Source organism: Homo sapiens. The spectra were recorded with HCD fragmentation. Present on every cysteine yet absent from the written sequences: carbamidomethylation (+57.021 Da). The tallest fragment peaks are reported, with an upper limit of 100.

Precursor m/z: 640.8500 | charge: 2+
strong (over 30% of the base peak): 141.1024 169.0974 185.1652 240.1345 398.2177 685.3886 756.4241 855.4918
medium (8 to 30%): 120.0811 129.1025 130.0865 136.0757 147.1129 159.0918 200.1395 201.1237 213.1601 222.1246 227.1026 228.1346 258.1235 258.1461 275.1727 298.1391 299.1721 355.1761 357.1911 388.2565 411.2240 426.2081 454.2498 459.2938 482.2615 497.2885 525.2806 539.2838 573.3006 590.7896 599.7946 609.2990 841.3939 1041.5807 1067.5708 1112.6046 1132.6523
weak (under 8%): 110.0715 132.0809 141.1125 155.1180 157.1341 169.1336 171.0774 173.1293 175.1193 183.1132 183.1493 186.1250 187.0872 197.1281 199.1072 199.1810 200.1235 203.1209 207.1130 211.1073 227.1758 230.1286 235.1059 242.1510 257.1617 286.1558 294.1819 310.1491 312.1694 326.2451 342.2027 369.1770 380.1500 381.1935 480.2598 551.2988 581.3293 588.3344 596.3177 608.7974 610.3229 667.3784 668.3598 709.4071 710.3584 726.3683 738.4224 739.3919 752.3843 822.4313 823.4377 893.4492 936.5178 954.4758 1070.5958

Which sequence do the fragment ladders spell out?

With a charge of 2+, the precursor at m/z 640.8500 amounts to 1279.685 Da as a neutral molecule.

Series: y; read from: C-terminus; start: water plus a proton (19.018):
y1 147.1129: +128.0951 = K
y2 275.1727: +128.0598 = Q
y3 388.2565: +113.0838 = L/I
y4 459.2938: +71.0373 = A
y5 588.3344: +129.0406 = E
y6 685.3886: +97.0542 = P
y7 756.4241: +71.0355 = A
y8 855.4918: +99.0677 = V
y9 1041.5807: +186.0889 = W
y10 1112.6046: +71.0239 = A
The last y ion falls 168.09 short of MH+, which corresponds to possibly A + P

b ions read from the N-terminal end; the starting point is a proton (1.007):
b2 169.0974: +168.0901 = possibly A + P
b3 240.1345: +71.0371 = A
b4 426.2081: +186.0736 = W
b5 525.2806: +99.0725 = V
b6 596.3177: +71.0371 = A
b 893.4492: +297.1315 = a gap of unknown composition
(MH+ - H2O) less the final b ion: 369.23 = a gap of unknown composition

Putting the steps together: [gap 168.0901]AWVAPEALQK. This is not a full sequence. Read L as L or I.

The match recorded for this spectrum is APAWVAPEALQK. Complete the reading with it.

168.0901 = AP (calculated 168.090)
Peptide mass: 1279.692 Da (calculated).

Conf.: 0.90
Interpreted peaks: 147.1129 y1+, 275.1727 y2+, 388.2565 y3+, 459.2938 y4+, 588.3344 y5+, 685.3886 y6+, 756.4241 y7+, 855.4918 y8+, 1041.5807 y9+, 1112.6046 y10+, 169.0974 b2+, 240.1345 b3+, 426.2081 b4+, 525.2806 b5+, 596.3177 b6+, 893.4492 b9+, 129.1025 y1-H2O+, 130.0865 y1-NH3+, 257.1617 y2-H2O+, 258.1461 y2-NH3+, 667.3784 y6-H2O+, 668.3598 y6-NH3+, 738.4224 y7-H2O+, 739.3919 y7-NH3+, 222.1246 b3-H2O+, 141.1024 a2+, 398.2177 a4+, 497.2885 a5+, 199.1072 internal PE-CO, 227.1026 internal PE, 230.1286 internal AW-CO, 242.1510 internal LQ, 258.1235 internal AW, 286.1558 internal WV, 298.1391 internal APE, 355.1761 internal PAW, 357.1911 internal AWV, 369.1770 internal APEA, 411.2240 internal PEAL, 539.2838 internal PEALQ, 159.0918 imm(W)